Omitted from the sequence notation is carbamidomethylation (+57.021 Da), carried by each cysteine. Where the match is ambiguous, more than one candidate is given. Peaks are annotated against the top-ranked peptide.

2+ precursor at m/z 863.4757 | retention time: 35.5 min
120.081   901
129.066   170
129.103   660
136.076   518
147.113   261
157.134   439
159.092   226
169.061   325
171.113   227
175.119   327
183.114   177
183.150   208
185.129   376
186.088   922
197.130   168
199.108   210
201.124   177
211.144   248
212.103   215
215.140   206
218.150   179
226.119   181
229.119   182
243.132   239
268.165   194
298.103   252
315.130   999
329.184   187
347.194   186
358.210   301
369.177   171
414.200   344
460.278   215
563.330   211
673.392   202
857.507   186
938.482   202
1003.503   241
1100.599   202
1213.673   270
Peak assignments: 129.10 [y1-H2O], 147.11 [y1], 157.13 [int(AL-CO)], 169.06 [b2-NH3], 185.13 [int(AL)], 186.09 [b2], 201.12 [y2-NH3], 215.14 [int(IE-CO)], 218.15 [y2], 229.12 [int(EV)], 243.13 [int(IE)], 298.10 [b3-NH3], 315.13 [b3], 329.18 [y3-H2O], 347.19 [y3], 414.20 [b4], 460.28 [y4], 673.39 [y6], 857.51 [y8], 1100.60 [y10], 1213.67 [y11]
Best candidate: GQEVVLNEALNVIEAK
How sure: 99%
Lower-ranked matches: none in contention
PTMs: none
Error: +3.5 ppm
Intensity explained: 58%
Bond coverage: 11 of 15
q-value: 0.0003
Protein match: Proteasome-associated ATPase (arc, A0A0K2GG68)
Residues: 142-157
Protein's organism: Nitrospira moscoviensis
Precursor neutral mass: 1724.937 Da
Stretches of unproven order: G1-Q2, N7-E8, A9-L10, N11-V12

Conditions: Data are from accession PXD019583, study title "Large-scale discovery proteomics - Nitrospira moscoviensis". The analysed material came from Nitrospira moscoviensis. Experimental condition: strain: M-1; genome: NZ_CP011801.1; material: cells; medium: NOB mineral salts medium with nitrite; setting: membrane bioreactor, steady state; extract: membrane protein fraction (DDM solubilised). The enzyme used for digestion was trypsin. Tandem mass spectra were obtained on Q Exactive.